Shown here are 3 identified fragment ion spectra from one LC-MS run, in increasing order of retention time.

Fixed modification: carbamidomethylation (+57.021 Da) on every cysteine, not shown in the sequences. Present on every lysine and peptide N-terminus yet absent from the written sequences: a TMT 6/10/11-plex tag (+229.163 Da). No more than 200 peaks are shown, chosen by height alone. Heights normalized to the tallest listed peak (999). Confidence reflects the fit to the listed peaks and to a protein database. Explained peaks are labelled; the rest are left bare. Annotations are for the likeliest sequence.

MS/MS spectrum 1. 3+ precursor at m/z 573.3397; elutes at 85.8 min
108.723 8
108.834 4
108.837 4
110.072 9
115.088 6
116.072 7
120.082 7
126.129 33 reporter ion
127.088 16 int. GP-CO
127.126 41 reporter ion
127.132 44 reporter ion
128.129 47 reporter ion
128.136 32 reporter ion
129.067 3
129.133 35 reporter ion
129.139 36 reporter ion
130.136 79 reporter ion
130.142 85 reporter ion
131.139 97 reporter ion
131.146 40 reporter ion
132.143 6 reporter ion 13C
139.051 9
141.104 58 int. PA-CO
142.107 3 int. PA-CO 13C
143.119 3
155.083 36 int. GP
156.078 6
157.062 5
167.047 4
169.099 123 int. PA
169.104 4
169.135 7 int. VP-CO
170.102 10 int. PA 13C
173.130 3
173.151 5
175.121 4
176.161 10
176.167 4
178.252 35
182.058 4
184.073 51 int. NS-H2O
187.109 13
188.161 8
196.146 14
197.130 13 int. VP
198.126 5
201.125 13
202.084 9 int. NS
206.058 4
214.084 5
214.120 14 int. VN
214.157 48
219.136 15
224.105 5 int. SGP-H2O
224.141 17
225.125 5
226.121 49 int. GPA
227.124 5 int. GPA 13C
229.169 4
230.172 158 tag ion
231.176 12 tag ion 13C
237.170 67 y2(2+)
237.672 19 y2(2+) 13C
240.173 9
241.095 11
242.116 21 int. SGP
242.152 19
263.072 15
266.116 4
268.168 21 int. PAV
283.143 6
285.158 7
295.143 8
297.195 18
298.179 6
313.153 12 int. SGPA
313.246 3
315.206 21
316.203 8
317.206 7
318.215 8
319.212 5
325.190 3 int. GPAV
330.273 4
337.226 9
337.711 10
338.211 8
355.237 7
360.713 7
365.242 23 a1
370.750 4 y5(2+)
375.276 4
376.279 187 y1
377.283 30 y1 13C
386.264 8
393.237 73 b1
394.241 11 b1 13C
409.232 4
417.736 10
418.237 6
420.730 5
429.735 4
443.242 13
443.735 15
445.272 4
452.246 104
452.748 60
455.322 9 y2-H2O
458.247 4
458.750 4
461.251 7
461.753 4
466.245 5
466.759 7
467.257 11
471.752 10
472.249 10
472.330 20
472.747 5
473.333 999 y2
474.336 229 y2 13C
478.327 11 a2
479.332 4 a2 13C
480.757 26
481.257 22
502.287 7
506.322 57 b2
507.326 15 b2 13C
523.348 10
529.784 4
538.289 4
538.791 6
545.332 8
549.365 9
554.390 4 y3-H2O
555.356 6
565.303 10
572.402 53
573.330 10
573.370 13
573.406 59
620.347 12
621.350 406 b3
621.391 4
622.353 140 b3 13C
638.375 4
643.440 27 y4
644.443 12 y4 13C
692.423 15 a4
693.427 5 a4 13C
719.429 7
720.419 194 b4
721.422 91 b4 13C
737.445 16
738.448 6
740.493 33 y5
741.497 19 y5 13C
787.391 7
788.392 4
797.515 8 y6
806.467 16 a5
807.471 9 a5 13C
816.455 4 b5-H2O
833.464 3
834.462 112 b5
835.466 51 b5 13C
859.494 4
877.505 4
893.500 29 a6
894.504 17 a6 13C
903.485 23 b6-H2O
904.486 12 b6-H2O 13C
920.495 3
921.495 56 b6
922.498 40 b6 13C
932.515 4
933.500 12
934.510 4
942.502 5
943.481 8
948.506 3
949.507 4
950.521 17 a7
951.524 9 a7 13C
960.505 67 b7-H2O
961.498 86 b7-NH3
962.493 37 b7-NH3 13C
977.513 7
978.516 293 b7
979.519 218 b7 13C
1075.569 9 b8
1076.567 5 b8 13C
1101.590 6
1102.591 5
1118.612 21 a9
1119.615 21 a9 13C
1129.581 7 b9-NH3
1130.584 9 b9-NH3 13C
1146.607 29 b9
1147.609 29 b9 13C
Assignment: YLDVNSGPAVPK (0.99)

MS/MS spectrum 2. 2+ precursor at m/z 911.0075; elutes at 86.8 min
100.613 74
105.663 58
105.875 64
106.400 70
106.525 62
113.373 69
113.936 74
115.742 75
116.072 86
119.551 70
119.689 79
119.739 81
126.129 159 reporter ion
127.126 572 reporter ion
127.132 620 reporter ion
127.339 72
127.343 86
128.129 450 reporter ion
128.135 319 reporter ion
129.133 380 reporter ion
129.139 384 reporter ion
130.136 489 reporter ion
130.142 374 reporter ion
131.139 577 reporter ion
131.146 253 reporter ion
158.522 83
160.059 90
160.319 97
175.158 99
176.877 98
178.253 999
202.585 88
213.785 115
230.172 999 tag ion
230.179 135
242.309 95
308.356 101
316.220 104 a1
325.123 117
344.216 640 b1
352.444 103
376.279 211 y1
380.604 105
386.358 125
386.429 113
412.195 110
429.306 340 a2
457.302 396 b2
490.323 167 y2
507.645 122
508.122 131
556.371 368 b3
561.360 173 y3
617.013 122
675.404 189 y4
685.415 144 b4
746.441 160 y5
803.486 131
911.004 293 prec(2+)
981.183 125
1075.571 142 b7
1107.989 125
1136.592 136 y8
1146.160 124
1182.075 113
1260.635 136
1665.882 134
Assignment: NIVETW[Dioxidation]AANANK (0.85); or something unlisted (0.15)

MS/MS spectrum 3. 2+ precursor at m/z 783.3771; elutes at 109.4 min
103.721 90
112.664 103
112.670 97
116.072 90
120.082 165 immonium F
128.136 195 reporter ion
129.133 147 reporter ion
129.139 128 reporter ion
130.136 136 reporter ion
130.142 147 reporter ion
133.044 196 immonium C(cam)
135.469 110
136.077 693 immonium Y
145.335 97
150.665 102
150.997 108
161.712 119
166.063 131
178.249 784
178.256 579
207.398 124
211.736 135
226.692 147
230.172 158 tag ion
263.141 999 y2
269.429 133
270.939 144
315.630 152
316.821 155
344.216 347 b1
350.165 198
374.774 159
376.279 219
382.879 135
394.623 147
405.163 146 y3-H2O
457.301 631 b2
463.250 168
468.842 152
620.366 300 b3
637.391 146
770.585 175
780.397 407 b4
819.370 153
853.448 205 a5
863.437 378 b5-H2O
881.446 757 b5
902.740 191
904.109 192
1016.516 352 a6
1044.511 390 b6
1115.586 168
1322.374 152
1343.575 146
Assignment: NLYCTYVCPF (0.99)

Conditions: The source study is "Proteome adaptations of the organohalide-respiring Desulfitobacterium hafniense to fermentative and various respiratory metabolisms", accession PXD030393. Species: Desulfitobacterium hafniense DCB-2. Sample details: strain: DCB-2; material: cells; extract: OFF-Gel peptide fraction; fraction: 04. Peptides were generated by digestion with trypsin. Recorded with HCD fragmentation (instrument: Orbitrap Fusion Lumos).